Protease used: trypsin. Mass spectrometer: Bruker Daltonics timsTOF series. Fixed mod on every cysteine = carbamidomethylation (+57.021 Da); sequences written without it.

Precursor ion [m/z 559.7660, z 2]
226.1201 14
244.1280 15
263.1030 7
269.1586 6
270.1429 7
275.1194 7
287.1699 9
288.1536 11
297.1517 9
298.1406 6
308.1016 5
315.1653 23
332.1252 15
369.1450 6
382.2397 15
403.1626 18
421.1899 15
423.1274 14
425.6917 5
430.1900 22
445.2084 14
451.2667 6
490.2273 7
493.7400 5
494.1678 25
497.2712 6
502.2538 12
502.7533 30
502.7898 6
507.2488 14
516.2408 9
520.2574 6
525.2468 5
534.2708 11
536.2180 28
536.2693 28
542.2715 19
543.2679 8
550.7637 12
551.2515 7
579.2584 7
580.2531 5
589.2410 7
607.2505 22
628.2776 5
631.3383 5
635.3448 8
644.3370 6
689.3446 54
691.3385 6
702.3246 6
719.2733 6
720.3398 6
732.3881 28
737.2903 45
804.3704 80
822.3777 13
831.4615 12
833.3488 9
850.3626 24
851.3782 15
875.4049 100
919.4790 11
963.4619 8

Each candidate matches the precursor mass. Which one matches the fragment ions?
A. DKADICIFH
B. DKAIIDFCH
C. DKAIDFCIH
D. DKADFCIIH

Select D (DKADFCIIH). Looking at matched b and y ions, we get 9 for A, 6 for B, 10 for C and 15 for D.

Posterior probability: 99%
Fragment assignments: 226.1201 b2-H2O, 244.1280 b2, 263.1030 int(DF), 269.1586 y2, 287.1699 a3, 297.1517 b3-H2O, 298.1406 b3-NH3, 315.1653 b3, 369.1450 b6 2+, 382.2397 y3, 421.1899 int(FCI), 425.6917 b7 2+, 430.1900 b4, 493.7400 y8-NH3 2+, 494.1678 int(ADFC), 502.2538 y8 2+, 534.2708 int(FCII), 536.2180 int(DFCI), 542.2715 y4, 550.7637 precursor-H2O 2+, 551.2515 precursor-NH3 2+, 689.3446 y5, 719.2733 b6-H2O, 737.2903 b6, 804.3704 y6, 822.3777 a7, 833.3488 b7-NH3, 850.3626 b7, 875.4049 y7, 963.4619 b8